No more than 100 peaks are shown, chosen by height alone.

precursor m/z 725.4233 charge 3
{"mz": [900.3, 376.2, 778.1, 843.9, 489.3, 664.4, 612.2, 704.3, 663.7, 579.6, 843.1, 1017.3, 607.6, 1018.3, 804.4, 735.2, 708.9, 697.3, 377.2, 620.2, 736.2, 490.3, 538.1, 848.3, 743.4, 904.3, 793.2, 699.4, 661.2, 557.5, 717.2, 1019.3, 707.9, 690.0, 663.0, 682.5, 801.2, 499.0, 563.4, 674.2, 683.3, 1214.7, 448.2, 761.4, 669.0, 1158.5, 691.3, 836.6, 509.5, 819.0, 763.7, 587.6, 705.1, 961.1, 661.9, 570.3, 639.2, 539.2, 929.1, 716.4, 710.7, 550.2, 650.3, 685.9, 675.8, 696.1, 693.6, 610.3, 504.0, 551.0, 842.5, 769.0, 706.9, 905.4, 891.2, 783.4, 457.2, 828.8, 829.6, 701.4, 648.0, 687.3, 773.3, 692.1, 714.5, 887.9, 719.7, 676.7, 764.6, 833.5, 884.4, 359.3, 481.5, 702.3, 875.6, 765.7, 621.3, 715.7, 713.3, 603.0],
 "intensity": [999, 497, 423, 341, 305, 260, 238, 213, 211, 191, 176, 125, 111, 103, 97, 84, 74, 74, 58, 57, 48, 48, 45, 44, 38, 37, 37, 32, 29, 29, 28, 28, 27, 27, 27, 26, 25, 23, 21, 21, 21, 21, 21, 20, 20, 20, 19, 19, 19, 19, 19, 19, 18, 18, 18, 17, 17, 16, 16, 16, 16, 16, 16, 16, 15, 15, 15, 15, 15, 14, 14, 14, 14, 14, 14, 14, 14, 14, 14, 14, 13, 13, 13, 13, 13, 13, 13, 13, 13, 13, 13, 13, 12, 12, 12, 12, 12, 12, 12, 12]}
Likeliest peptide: [TMT6plex]-EVVD[Dehydrated]SYLPVILDMIK[TMT6plex]
Probability: 0.40
Also possible: [TMT6plex]-EVVDS[Dehydrated]YLPVILDMIK[TMT6plex] (confidence 0.30); [TMT6plex]-E[Dehydrated]VVDSYLPVILDMIK[TMT6plex] (confidence 0.10)
Peak assignments (best match): {"376.2": "y1 +K[TMT6plex]", "489.3": "y2 +I", "620.2": "y3 +M", "735.2": "y4 +D", "848.3": "y5 +L", "579.6": "y8^2 +PVI", "904.3": "b6", "1017.3": "b7 +L", "607.6": "b9^2 +PV", "663.7": "b10^2 +I", "778.1": "b12^2 +LD", "843.9": "b13^2 +M", "900.3": "b14^2 +I", "377.2": "y1+i", "490.3": "y2+i", "621.3": "y3+i", "736.2": "y4+i", "905.4": "b6+i"}

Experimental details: The material is from Mus musculus. The study asks how loss of sacsin, the protein mutated in the inherited cerebellar ataxia ARSACS, causes cellular deficits. Sacsin knockout and wild type human SH-SY5Y cells and mouse primary cortical neurons were profiled by proteome, phosphoproteome, kinome and surfaceome analyses. The single run here is a TMT-multiplexed primary neuron proteome search result that combines both genotypes. Proteins were proteolysed with trypsin. Which fragmentation method? CID. Low-resolution MS/MS; allow 0.5 m/z on fragment masses.